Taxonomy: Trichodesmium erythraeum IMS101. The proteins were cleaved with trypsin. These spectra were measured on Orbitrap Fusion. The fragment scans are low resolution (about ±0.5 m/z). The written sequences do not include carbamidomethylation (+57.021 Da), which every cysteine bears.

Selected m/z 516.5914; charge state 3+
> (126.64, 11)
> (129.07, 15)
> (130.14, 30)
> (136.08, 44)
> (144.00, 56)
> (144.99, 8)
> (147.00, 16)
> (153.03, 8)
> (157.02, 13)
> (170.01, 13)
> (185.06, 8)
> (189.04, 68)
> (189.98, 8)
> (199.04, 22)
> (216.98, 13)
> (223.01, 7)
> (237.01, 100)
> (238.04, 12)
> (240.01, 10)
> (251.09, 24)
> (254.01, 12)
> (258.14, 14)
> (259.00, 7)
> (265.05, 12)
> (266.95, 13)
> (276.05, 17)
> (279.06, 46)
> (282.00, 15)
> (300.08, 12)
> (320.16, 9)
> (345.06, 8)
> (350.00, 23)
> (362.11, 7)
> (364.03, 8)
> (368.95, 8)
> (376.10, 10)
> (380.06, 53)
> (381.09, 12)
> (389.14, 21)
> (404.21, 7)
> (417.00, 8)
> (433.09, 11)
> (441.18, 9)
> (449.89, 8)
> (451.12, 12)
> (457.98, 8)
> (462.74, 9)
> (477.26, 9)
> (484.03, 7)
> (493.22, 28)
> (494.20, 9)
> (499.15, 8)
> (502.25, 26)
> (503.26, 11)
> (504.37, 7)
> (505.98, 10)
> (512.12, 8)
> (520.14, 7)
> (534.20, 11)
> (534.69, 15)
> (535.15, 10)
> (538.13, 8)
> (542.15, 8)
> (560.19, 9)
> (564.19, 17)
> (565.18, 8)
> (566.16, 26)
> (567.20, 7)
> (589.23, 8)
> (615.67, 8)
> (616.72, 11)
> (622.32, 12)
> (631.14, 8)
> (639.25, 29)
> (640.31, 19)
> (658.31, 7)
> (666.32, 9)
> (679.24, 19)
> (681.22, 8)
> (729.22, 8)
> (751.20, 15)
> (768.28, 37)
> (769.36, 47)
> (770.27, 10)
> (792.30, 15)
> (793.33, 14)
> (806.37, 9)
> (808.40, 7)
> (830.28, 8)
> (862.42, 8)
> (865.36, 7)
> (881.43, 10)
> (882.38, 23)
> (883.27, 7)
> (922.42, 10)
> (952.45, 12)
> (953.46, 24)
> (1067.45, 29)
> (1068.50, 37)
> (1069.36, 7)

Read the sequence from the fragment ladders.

A neutral mass of 1546.752 Da follows from the precursor at m/z 516.5914 with charge 3+.

y ladder (C-terminus first), start = water + proton (19.018):
y1 147.00: +127.98 = K/Q
y2 276.05: +129.05 = E
y3 389.14: +113.09 = L/I
y4 502.25: +113.11 = L/I
y5 639.25: +137.00 = H
y6 768.28: +129.03 = E
y7 881.43: +113.15 = L/I
y8 952.45: +71.02 = A
y9 1067.45: +115.00 = D
Delta (MH+ - last y): 480.31 = a gap of unknown composition

These singly charged ions give only part of the sequence: [480.31 Da]DALEHLLE(K/Q). L stands for leucine or isoleucine, which have the same mass.

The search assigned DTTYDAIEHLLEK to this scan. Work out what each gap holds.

- DTTY: calculated 480.186, observed 480.31
Whole peptide: calculated 1546.752 Da, measured 1546.752.

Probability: 99%
Peaks accounted for: 189.04 a2, 136.08 imm Y, 768.28 y6, 1067.45 y9, 639.25 y5, 502.25 y4, 389.14 y3, 276.05 y2, 147.00 y1, 534.69 y9++, 216.98 b2, 952.45 y8, 503.26 y4 M+1, 881.43 y7, 441.18 y7++, 320.16 y5++, 666.32 y11++, 615.67 y10++